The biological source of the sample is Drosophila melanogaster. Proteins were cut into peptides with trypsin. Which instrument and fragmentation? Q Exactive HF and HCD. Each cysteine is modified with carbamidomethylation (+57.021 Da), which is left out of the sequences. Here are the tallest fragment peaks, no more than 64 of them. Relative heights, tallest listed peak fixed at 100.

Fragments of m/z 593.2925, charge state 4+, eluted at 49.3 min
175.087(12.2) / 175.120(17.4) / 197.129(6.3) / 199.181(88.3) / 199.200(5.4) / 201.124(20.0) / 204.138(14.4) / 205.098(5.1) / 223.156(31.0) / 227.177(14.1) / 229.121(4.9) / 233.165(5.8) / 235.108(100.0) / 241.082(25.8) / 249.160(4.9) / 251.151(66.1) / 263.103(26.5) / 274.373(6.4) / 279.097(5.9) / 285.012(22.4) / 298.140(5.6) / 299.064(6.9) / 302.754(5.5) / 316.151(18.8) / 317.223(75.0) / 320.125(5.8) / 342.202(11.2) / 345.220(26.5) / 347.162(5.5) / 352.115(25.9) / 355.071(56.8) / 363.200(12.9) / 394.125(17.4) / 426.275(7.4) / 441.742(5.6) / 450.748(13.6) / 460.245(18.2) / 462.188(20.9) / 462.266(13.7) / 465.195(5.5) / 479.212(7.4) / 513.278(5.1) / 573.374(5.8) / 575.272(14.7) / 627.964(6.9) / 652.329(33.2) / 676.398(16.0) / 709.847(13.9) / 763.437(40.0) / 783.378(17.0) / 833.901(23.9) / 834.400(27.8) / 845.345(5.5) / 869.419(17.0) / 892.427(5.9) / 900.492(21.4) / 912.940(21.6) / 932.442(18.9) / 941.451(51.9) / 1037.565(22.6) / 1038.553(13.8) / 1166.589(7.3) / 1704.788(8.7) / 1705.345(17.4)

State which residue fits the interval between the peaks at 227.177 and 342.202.
A residue mass of 115.027, that of aspartate (D), matches the observed gap of 115.025.

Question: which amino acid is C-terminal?
Arginine, R.

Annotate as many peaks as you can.
175.120: y1
363.200: y3
462.266: y4
676.398: y6
763.437: y7
900.492: y8
450.748: y8(2+)
1037.565: y9
1166.589: y10
652.329: y11(2+)
709.847: y12(2+)
783.378: y13(2+)
833.901: y14(2+)
869.419: y15(2+)
912.940: y16(2+)
941.451: y17(2+)
627.964: y17(3+)
227.177: b2
342.202: b3
441.742: y8-H2O(2+)
932.442: y17-H2O(2+)
199.181: a2
320.125: int. DFG
834.400: y14(2+) isotope

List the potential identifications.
{"LIDFGSATFDHEHHSTIVSTR": "99%"}

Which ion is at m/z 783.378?
The ion at m/z 783.378 is y13(2+), corresponding to the last 13 residues (FDHEHHSTIVSTR), charge 2+.

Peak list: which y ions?
y1, y3, y4, y6, y7, y8, y9, y10, y11, y12, y13, y14, y15, y16 and y17.

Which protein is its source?
Serine/threonine-protein kinase Doa (Doa, P49762), residues 640 to 660; it is shared, with other genes numbering 2.

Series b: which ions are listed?
b2 and b3.